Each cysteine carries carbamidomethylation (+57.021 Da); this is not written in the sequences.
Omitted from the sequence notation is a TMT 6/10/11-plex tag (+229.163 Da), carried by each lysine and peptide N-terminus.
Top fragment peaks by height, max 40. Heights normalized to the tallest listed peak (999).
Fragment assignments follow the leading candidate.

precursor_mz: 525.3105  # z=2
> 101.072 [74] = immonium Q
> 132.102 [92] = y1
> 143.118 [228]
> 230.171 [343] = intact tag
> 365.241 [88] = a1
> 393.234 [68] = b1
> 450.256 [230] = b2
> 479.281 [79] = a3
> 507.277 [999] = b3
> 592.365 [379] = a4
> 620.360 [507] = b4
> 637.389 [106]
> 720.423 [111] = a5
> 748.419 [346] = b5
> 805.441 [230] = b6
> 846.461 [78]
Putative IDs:
* YGGLQGLL, probability 99%
Modifications: only the fixed ones | Calculated mass: 1048.6120 Da | Mass error: -5.3 ppm | Intensity explained: 90% | Cleavages seen: 7 of 7 | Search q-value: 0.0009 | Protein match: Glycogen debranching enzyme isoform X2 (agla, A0AC58H2E3) | Residues: 934-941 | Precursor neutral mass: 1048.606 Da | Peptide ends: one end was not made by the enzyme

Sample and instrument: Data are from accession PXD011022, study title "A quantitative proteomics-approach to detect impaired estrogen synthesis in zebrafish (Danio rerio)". Taxon: Danio rerio. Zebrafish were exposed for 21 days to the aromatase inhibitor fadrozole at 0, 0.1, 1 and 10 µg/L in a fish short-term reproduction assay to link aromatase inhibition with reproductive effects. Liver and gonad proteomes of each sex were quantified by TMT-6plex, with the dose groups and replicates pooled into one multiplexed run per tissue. Sample details: material: liver; time: 21 days exposure. Enzymatic digestion was performed using trypsin. The measurements were made on Q Exactive.